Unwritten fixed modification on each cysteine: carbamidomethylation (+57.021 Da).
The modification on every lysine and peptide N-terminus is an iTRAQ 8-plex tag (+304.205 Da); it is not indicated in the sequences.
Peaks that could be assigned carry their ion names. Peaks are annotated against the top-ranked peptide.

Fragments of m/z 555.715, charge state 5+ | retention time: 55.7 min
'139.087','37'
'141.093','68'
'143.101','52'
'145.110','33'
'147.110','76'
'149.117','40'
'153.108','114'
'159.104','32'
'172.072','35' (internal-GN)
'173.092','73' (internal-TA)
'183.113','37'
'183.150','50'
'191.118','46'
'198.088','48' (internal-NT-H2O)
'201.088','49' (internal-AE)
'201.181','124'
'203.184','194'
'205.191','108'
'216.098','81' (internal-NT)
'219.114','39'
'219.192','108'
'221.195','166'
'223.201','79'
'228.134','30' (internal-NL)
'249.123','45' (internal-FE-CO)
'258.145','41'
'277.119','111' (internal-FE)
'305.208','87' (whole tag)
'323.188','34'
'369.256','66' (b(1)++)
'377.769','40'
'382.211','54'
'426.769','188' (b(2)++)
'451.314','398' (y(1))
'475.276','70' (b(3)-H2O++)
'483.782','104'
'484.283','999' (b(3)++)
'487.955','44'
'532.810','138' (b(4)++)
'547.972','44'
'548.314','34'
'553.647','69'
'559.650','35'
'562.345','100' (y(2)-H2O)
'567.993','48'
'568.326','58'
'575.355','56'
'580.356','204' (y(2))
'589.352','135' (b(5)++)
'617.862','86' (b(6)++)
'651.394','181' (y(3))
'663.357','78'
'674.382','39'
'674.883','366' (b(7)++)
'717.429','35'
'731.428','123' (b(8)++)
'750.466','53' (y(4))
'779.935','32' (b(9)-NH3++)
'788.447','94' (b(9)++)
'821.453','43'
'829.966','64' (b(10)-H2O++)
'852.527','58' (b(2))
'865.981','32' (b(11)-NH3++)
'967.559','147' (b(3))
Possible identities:
* KDDPIGNLNTAFEVAEK at M+1 | 0.99
Modifications: only the fixed ones; Chemical formula: C102[13C]21H201N30[15N]3O38; Theoretical neutral mass: 2772.5426 Da; Intensity explained: 64%; Measured neutral mass: 2773.539 Da (M+1 peak)

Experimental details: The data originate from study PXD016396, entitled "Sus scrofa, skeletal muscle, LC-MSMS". The sample was sourced from Sus scrofa domesticus. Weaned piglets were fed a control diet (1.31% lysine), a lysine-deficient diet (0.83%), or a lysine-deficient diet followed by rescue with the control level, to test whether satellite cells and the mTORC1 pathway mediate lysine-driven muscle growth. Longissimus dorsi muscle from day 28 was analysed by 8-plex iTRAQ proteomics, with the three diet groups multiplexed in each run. Recorded for this sample: run type: fraction series; strain: Duroc x Landrace x Large White crossbred; material: longissimus dorsi skeletal muscle; multiplexed diets: control (1.31% lysine), lysine deficiency (0.83% lysine), lysine rescue, pooled reference; fraction: 12. The sample was digested using trypsin. The peptide ions were fragmented by HCD; the mass spectrometer was Orbitrap Fusion.